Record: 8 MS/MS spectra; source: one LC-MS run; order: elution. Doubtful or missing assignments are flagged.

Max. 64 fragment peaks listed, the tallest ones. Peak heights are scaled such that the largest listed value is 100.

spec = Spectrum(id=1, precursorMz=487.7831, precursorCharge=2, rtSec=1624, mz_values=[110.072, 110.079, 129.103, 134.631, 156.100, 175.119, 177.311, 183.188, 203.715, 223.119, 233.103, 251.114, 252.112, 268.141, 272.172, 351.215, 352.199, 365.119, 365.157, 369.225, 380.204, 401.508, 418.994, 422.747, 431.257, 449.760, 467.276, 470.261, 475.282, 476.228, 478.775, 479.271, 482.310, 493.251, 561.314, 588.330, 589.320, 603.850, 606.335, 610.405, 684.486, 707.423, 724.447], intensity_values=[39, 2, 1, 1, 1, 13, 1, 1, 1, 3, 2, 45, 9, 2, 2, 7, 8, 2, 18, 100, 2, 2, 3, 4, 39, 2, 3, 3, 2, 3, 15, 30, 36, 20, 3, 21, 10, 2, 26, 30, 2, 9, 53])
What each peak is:
y1	175.119
y2	272.172
y3	369.225
y4	482.310
y5	610.405
y6	724.447
y7^2	431.257
b2	251.114
b3	365.157
b4	493.251
b5	606.335
b6^2	352.199
y3-18	351.215
y6-17	707.423
y7-17^2	422.747
b2-18	233.103
b4-17	476.228
b5-18	588.330
a2	223.119
precursor-18^2	478.775
precursor-17^2	479.271
int HN	252.112
int HNK	380.204
imm H	110.072
Best match: [Acetyl]-AHNKIPPR, near certain, 99%

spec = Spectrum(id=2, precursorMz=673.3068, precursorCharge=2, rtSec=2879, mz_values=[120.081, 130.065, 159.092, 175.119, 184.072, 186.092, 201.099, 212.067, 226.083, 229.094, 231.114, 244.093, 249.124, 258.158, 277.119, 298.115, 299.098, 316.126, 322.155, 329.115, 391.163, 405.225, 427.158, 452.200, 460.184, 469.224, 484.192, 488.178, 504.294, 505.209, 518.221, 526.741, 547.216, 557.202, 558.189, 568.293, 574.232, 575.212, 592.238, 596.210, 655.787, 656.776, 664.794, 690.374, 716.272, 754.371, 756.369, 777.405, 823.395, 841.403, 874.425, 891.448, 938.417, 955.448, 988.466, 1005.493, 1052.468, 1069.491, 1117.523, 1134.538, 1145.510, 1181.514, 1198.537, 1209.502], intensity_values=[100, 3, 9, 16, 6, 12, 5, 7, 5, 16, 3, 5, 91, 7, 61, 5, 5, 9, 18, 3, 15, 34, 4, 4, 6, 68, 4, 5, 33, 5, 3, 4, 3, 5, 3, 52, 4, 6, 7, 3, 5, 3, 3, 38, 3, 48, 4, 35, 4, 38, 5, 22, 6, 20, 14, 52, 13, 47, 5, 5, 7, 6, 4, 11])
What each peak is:
y1	175.119
y2	322.155
y3	469.224
y4	568.293
y5	754.371
y6	841.403
y7	955.448
y8	1069.491
y9	1198.537
b2	277.119
b3	391.163
b4	505.209
b5	592.238
y2-64	258.158
y3-64	405.225
y3-17	452.200
y4-64	504.294
y5-64	690.374
y6-64	777.405
y6-18	823.395
y7-64	891.448
y7-17	938.417
y8-64	1005.493
y8-17	1052.468
y8-17^2	526.741
y9-64	1134.538
y9-17	1181.514
b4-17	488.178
b5-18	574.232
b5-17	575.212
a2	249.124
precursor-17^2	664.794
int NN-28	201.099
int EN-18	226.083
int NN	229.094
int EN	244.093
int NNS-18	298.115
int NNS	316.126
imm F	120.081
imm W	159.092
Best match: FENNSWVFM[Oxidation]R, near certain, 99%

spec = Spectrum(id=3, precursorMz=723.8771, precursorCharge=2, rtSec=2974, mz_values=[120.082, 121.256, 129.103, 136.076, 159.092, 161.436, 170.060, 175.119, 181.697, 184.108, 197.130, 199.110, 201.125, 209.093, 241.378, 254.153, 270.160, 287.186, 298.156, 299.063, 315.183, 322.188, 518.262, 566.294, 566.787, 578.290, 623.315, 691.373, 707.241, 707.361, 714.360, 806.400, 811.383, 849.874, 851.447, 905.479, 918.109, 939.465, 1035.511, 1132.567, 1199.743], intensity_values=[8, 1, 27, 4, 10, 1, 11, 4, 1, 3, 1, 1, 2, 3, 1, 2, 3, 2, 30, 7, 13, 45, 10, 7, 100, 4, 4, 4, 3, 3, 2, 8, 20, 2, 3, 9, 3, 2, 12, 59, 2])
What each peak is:
y1	175.119
y2	322.188
y5	623.315
y9	1035.511
y9^2	518.262
y10	1132.567
y10^2	566.787
b2	315.183
b2-17	298.156
a2	287.186
int SL	201.125
imm F	120.082
imm W	159.092
Best match: WKPPSLN[Deamidated]SVDFR, very likely, 90%

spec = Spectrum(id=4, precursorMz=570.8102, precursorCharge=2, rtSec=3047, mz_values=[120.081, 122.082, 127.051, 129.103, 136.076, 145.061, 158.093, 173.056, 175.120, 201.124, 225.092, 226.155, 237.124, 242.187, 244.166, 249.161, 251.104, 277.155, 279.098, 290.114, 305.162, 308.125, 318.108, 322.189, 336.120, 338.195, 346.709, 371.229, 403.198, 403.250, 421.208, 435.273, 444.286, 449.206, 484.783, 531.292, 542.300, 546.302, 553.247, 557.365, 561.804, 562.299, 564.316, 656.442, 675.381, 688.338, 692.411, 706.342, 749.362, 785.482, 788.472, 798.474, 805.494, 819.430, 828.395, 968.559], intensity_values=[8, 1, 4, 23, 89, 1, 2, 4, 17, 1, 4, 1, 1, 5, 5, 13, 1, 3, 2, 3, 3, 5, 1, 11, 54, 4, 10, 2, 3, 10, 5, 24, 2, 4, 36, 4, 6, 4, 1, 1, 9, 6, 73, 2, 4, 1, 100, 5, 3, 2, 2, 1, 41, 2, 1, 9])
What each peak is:
y1	175.120
y2	322.189
y3	435.273
y4	564.316
y5	692.411
y5^2	346.709
y6	805.494
y6^2	403.250
y7	968.559
y7^2	484.783
y8^2	542.300
b2	173.056
b3	336.120
b4	449.206
b6	706.342
b7	819.430
y1-17	158.093
y2-17	305.162
y4-18	546.302
y5-17	675.381
y5-17^2	338.195
y6-17	788.472
b3-18	318.108
b6-18	688.338
a2	145.061
a3	308.125
a4	421.208
precursor-18^2	561.804
precursor-17^2	562.299
int LK	242.187
int YL-28	249.161
int DY-28	251.104
int YL	277.155
int DY	279.098
int LKE	371.229
imm F	120.081
imm Y	136.076
Best match: GDYLKELFR, near certain, 99%

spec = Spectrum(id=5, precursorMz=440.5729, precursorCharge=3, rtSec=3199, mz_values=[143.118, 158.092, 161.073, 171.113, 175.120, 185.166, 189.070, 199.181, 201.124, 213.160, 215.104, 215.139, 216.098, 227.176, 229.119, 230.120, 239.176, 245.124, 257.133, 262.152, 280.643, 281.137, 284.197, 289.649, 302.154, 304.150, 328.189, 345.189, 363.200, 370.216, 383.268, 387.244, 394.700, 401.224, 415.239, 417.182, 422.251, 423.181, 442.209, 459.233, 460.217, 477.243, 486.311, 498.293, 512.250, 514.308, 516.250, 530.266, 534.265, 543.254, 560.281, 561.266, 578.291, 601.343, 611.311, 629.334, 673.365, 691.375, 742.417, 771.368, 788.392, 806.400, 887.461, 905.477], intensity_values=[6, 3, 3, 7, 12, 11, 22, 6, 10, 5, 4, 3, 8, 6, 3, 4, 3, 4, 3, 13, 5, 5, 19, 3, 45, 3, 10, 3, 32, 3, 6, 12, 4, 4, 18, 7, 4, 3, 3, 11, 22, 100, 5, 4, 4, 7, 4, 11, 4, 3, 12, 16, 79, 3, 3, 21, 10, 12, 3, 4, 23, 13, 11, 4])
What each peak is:
y1	175.120
y2	262.152
y3	363.200
y4	477.243
y5	578.291
y5^2	289.649
y6	691.375
y7	806.400
y8	905.477
b2	189.070
b3	302.154
b4	415.239
b5	514.308
b6	629.334
b7	742.417
y1-17	158.092
y2-17	245.124
y3-18	345.189
y4-18	459.233
y4-17	460.217
y4-18^2	230.120
y5-18	560.281
y5-17	561.266
y5-18^2	280.643
y5-17^2	281.137
y6-18	673.365
y7-18	788.392
y7-18^2	394.700
y8-18	887.461
a2	161.073
a4	387.244
a5	486.311
a6	601.343
int GL-28	143.118
int GL	171.113
int LV-28	185.166
int LL-28	199.181
int DL-28	201.124
int LV	213.160
int VD	215.104
int LT	215.139
int TN	216.098
int LL	227.176
int DL	229.119
int GLL	284.197
int LVD	328.189
int GLLV	383.268
Best match: MGLLVDLTNTSR, near certain, 99%

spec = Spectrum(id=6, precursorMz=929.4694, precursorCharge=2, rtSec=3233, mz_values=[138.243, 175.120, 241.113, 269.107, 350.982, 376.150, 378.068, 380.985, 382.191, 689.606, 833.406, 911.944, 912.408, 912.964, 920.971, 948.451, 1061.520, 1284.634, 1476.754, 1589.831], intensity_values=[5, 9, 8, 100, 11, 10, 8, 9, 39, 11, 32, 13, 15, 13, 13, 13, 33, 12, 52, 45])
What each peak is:
y1	175.120
y7	833.406
y8	948.451
y9	1061.520
y13	1476.754
y14	1589.831
b2	269.107
b3	382.191
a2	241.113
Best match: MHLSNTLLDGEMIIDR, very likely, 90%

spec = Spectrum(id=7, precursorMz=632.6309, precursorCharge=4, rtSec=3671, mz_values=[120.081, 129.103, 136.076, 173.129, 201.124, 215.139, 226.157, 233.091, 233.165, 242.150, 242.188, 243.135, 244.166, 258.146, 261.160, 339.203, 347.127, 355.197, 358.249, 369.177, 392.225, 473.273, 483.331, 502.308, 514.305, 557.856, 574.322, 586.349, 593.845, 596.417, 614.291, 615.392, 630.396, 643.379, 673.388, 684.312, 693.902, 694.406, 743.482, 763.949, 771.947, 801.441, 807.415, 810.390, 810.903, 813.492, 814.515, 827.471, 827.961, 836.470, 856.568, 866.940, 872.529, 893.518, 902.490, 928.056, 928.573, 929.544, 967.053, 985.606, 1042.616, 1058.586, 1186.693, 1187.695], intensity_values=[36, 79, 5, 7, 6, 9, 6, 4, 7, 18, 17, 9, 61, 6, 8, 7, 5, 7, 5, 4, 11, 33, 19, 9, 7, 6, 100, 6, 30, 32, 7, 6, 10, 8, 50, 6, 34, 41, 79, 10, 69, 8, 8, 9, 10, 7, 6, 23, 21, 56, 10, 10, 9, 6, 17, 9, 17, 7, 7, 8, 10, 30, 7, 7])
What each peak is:
y2	244.166
y4	473.273
y5	574.322
y6	673.388
y7	801.441
y8	902.490
y10	1058.586
y11	1186.693
y11^2	593.845
y12^2	643.379
y13^2	693.902
y15^2	771.947
y16^2	836.470
b2	242.188
b5	483.331
b6	596.417
b7	743.482
b8	856.568
b9	985.606
b18^2	928.056
y1-18	129.103
y2-18	226.157
y3-17	355.197
y7-18^2	392.225
y16-18^2	827.471
y16-17^2	827.961
b5-18^2	233.165
int VT-28	173.129
int VT	201.124
int LE-28	215.139
int LGA	242.150
int LE	243.135
int GVT	258.146
int IF	261.160
imm F	120.081
y13^2+i	694.406
y11+i	1187.695
Best match: LKLGAIFLEGVTVKGVTQVTTQPK, near certain, 99%

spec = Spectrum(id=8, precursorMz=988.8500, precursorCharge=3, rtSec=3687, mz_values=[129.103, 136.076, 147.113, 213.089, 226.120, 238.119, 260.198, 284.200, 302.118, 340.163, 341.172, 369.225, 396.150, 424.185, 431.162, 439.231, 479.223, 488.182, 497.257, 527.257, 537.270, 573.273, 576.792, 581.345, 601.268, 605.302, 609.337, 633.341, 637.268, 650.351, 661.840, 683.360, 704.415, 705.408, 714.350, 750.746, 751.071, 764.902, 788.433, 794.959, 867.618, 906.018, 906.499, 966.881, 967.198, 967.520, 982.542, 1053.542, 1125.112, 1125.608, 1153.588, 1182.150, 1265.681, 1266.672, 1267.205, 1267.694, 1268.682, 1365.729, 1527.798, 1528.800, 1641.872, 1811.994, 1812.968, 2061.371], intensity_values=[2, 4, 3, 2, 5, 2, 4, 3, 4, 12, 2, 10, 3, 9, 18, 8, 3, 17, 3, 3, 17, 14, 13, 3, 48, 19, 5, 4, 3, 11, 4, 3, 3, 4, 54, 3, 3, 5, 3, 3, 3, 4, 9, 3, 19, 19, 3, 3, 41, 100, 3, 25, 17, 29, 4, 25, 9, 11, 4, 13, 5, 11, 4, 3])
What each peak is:
y1	147.113
y2	260.198
y11	1265.681
y11^2	633.341
y13	1527.798
y20^2	1125.112
y1-18	129.103
precursor-64^3	967.520
imm Y	136.076
y20^2+i	1125.608
Best match: [Acetyl]-M[Oxidation]GGEGLLPQNVGLLYVGGYERPFAQIK, toss-up, 60%; alternatively something else, toss-up, 40%

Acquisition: The sample comes from Homo sapiens. Protease used: trypsin. Fragment ions were generated by HCD.